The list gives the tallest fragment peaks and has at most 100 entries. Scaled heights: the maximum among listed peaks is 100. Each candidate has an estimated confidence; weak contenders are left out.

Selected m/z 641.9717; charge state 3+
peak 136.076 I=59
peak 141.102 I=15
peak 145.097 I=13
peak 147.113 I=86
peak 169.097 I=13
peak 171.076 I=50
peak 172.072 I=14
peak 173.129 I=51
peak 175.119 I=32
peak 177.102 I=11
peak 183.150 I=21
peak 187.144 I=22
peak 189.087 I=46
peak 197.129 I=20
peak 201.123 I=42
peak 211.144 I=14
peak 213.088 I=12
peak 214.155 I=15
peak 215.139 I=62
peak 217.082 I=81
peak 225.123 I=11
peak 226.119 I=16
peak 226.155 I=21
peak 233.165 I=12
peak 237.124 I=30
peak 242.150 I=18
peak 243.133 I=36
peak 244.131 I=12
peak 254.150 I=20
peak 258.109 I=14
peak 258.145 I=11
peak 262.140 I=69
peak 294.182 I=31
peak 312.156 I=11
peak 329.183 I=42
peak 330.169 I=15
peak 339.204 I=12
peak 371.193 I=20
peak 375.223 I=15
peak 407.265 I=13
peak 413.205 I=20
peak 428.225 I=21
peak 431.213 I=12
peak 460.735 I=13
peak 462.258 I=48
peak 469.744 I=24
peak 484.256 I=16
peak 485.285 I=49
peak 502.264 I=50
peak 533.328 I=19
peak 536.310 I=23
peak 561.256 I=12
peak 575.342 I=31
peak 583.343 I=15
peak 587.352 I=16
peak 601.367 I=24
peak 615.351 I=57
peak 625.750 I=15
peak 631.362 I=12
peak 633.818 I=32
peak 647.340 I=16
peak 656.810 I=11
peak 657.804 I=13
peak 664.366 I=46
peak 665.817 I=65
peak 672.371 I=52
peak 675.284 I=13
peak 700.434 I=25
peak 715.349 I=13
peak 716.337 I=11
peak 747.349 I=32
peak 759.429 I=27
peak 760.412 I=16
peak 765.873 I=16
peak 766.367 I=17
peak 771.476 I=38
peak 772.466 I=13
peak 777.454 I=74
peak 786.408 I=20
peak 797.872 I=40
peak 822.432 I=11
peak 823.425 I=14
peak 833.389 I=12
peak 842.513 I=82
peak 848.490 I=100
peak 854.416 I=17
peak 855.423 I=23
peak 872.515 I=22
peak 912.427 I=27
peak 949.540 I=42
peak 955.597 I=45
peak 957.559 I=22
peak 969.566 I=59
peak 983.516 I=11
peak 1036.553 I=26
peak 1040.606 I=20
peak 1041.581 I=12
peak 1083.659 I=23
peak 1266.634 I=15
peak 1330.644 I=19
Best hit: TDITYPAGFM[+15.9949]DVISIDK and a sodium ion in place of a proton (+21.982 Da), position not fixed by the fragments, high, 90%
Protein match: Small ribosomal subunit protein eS4, X isoform (RPS4X, P62701)
Observed mass: 1922.893 Da
Fragment ions: [(136.076, "Imm-Y"), (147.113, "y1"), (189.087, "a2"), (217.082, "b2"), (226.119, "internal PAG"), (244.131, "y2-H2O"), (262.140, "y2"), (312.156, "b3-H2O"), (330.169, "b3"), (375.223, "y3"), (413.205, "b4-H2O"), (431.213, "b4"), (462.258, "y4"), (575.342, "y5"), (633.818, "y12-CH4SO 2+"), (656.810, "y12-H2O 2+"), (665.817, "y12 2+"), (715.349, "y13-CH4SO 2+"), (747.349, "y13 2+"), (765.873, "y14-CH4SO 2+"), (766.367, "y14-CH4SO 2+ 13C"), (797.872, "y14 2+"), (854.416, "y15 2+"), (1266.634, "y12-CH4SO"), (1330.644, "y12")]

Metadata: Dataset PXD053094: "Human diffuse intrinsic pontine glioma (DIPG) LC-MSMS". This sample is of Homo sapiens origin. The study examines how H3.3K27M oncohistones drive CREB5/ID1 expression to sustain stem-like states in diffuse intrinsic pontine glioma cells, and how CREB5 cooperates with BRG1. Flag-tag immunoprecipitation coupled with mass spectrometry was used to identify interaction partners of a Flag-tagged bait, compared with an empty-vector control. The sample: material: anti-Flag immunoprecipitate from whole-cell lysate; extract: Flag affinity pull-down, SDS-PAGE gel bands. Cleaved with trypsin. Fragmentation by HCD; spectra measured on Q Exactive HF.